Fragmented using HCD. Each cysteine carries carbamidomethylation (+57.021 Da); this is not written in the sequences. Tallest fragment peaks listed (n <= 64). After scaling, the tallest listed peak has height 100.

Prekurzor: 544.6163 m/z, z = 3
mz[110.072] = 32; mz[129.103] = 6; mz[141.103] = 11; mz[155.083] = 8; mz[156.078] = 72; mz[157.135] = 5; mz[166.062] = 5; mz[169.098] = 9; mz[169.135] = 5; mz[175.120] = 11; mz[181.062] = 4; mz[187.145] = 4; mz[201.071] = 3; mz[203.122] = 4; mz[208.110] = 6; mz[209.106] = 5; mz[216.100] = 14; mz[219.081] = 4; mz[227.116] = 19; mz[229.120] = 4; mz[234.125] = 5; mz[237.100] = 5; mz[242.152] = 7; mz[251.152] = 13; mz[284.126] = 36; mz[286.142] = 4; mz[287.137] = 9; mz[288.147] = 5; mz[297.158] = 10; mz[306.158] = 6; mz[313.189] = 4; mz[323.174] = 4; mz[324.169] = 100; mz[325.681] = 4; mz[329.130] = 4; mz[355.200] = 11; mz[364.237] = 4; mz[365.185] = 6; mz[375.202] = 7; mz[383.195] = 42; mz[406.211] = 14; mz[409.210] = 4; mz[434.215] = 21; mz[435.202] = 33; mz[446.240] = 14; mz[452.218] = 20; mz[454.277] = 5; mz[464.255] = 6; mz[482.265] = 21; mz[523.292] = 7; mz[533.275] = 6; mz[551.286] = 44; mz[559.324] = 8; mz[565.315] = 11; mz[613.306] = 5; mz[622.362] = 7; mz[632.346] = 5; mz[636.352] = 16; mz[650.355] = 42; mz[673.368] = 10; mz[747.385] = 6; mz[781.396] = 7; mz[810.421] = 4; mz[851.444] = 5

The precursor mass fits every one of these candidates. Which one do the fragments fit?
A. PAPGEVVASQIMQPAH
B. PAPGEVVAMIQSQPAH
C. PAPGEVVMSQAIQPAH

Option C, PAPGEVVMSQAIQPAH. Count the b and y ions that match: 8 for A, 8 for B and 12 for C.

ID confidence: very high, 99%
Explained peaks:
ion	m/z
y3	324.169
y1	156.078
b6	551.286
int(PGEV)	383.195
b7	650.355
int(PGE)	284.126
y4-NH3	435.202
Imm-H	110.072
y4-H2O	434.215
int(PGEVV)	482.265
b5	452.218
y2	227.116
y6	636.352
int(SQ)	216.100
a2	141.103
y5	565.315
int(QPA)	297.158
b2	169.098
int(SQA)	287.137
int(PG)	155.083
a7	622.362
int(IQ)	242.152
b8	781.396
a6	523.292
y7-NH3	747.385
y3-H2O	306.158
b6-H2O	533.275
int(PGEVVM)	613.306
y2-H2O	209.106
b7-H2O	632.346
y8	851.444
b4	323.174
int(QAI)	313.189
int(MS)	219.081
int(GEV)	286.142
int(EV)	229.120
int(MS-H2O)	201.071
Apparently also in the isolation window: PVTLLTEQDHVEHNLAAER (4+), giving y1 175.120, y3 375.202, y4 446.240, y5 559.324, y6 673.368